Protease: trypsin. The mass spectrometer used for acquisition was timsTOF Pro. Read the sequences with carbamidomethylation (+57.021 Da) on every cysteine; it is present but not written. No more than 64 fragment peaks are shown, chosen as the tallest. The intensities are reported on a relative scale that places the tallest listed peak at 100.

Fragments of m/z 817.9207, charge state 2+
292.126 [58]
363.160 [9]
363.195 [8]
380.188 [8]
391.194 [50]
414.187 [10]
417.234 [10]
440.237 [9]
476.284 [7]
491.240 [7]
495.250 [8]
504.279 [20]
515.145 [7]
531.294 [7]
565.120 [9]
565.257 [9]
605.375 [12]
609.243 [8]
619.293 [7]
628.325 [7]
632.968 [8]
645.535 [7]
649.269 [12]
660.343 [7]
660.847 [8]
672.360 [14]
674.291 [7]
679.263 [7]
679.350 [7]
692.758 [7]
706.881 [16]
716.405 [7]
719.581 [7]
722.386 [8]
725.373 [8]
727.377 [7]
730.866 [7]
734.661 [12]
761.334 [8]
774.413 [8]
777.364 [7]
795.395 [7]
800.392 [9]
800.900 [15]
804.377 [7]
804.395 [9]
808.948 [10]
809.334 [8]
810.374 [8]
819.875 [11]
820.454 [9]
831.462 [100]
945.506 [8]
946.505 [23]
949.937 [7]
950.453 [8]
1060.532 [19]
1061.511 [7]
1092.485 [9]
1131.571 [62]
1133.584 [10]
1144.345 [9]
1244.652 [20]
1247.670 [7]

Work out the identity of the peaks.
y5+ = 605.375 | y7+ +PE = 831.462 | y8+ +N = 945.506 | y9+ +D = 1060.532 | y10+ +A = 1131.571 | y11+ +I = 1244.652 | y12++ +V = 672.360 | b2+ +YQ = 292.126 | b3+ +V = 391.194 | b4+ +I = 504.279 | b7+ +ADN = 804.377 | y6-H2O+ = 716.405 | y13-H2O++ = 727.377 | a3+ = 363.195 | a4+ = 476.284

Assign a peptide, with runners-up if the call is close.
YQVIADNPEGLLFR
P(correct): 0.99

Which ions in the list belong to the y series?
y5, y7, y8, y9, y10, y11 and y12.

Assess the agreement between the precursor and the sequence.
The error is -12.0 ppm relative to the theoretical m/z of 817.9305.

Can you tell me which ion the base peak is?
m/z 831.462 = y7+; the last 7 residues (PEGLLFR), charge 1+.